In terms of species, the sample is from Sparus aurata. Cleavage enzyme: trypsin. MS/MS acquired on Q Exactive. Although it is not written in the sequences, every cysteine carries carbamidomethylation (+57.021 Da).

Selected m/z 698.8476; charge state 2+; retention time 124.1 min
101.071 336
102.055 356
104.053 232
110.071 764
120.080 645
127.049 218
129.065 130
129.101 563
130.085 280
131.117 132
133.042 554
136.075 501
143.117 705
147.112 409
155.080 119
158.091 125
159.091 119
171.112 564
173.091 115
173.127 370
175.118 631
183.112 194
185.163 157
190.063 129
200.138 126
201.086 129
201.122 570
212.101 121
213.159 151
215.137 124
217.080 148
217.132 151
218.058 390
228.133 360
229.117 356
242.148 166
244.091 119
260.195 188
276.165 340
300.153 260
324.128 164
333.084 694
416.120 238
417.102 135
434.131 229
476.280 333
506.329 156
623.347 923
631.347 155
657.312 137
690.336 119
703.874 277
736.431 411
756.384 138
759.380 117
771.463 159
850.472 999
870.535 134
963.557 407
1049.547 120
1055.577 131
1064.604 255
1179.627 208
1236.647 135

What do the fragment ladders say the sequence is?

Precursor m/z = 698.8476, charge = 2+, neutral mass = 1395.681 Da.

The y ladder begins at 19.018 (water plus a proton) and is read from the C-terminus:
y1 175.118: +156.100 = R
y(n) 476.280: +301.162 = a stretch of undetermined residues
y(n) 623.347: +147.067 = F
y(n) 736.431: +113.084 = L/I
y(n) 850.472: +114.041 = N
y(n) 963.557: +113.085 = L/I
y(n) 1064.604: +101.047 = T
y(n) 1179.627: +115.023 = D
y(n) 1236.647: +57.020 = G
How far from the last y ion to MH+? 160.04 = C(+57.02)

b series, N-terminal residue first, counted from a proton (1.007):
b2 218.058: +217.051 = a gap that fits C(+57.02) + G (order open)
b3 333.084: +115.026 = D
b4 434.131: +101.047 = T

The steps fix CGDTLNLF[gap 301.162]R, where a mass stands for residues that they leave open. L stands for leucine or isoleucine, which have the same mass.

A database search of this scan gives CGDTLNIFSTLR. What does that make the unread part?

301.162 Da is STL, whose residues add up to 301.164.
Its calculated mass is 1395.682 Da, and the precursor gives 1395.681.

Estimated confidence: almost certain, 99%
Annotation:
* 175.118 = y1
* 476.280 = y4
* 623.347 = y5
* 736.431 = y6
* 850.472 = y7
* 963.557 = y8
* 1064.604 = y9
* 1179.627 = y10
* 1236.647 = y11
* 218.058 = b2
* 333.084 = b3
* 434.131 = b4
* 158.091 = y1-NH3
* 416.120 = b4-H2O
* 133.042 = a1
* 190.063 = a2
* 690.336 = parent-NH3++
* 120.080 = Imm-F